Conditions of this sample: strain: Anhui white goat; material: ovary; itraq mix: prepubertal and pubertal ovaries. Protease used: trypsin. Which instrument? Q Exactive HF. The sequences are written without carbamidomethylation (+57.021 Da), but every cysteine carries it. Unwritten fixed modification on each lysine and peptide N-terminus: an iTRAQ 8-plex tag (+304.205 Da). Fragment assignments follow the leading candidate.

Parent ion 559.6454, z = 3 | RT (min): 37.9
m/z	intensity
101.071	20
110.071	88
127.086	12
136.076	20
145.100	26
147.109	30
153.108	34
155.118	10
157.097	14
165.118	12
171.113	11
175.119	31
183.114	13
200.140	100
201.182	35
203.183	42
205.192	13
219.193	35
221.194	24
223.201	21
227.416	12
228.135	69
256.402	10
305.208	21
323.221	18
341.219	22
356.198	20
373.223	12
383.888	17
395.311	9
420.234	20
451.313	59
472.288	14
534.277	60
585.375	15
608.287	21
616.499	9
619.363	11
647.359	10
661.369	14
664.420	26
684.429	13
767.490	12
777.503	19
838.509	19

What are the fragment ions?
175.119 is y1 +R, 373.223 is y3 +PT, 472.288 is y4 +V, 585.375 is y5 +I, 684.429 is y6 +V, 420.234 is b1 +D, 534.277 is b2 +N, 647.359 is b3 +I, 356.198 is y3-NH3, 228.135 is y4-NH3^2+, 838.509 is y8-CH4SO, 619.363 is a3, 101.071 is immonium Q

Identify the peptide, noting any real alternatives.
1. DNIQAM[Oxidation]VIVPTR | very high